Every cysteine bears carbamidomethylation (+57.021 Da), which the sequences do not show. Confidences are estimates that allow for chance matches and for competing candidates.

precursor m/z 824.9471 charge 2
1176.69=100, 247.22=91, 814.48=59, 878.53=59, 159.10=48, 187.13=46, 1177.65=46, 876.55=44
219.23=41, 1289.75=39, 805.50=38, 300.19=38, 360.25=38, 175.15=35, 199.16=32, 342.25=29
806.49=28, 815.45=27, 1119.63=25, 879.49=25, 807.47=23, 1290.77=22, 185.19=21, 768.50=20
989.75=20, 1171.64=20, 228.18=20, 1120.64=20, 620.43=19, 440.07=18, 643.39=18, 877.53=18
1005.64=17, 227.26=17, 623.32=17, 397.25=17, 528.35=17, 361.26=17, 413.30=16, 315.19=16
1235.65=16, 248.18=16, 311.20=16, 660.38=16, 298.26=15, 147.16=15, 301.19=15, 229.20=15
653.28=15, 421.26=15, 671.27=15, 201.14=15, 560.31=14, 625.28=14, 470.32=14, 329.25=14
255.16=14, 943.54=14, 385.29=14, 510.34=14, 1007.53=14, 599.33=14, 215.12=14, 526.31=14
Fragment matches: y1 = 175.15 | y3 = 421.26 | y5 = 620.43 | y7 = 805.50 | y8 = 876.55 | y9 = 1005.64 | y10 = 1119.63 | y10^2 = 560.31 | y11 = 1176.69 | y12 = 1289.75 | b2 = 247.22 | b3 = 360.25 | b3-H2O = 342.25 | a2 = 219.23 | y8 iso1 = 877.53 | y10 iso1 = 1120.64 | y11 iso1 = 1177.65 | y12 iso1 = 1290.77
Assignment: VFLIGNEAGQAQFVR, probability 0.99
Modifications: none
Formula: C75H117N21O21
Theoretical neutral mass: 1647.8733 Da
Precursor error: +3.9 ppm
Matched intensity: 40%
Backbone bonds with an ion: 10 of 14
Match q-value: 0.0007
From protein: Uncharacterized protein (Tb10.70.4610, Q38BV0)
Location: 1375-1389
Organism: Trypanosoma brucei
Precursor neutral mass: 1647.880 Da

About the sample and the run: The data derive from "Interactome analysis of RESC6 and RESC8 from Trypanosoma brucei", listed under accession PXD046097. Species of origin: Trypanosoma brucei. Sample conditions: strain: procyclic form 29-13; material: mitochondrial extract; extract: streptavidin pulldown of biotinylated proteins; genotype: parental (no TurboID). Digest: trypsin. Run on Orbitrap Fusion Lumos, fragmented with HCD. Fragments were measured at unit resolution, so match them within 0.5 m/z.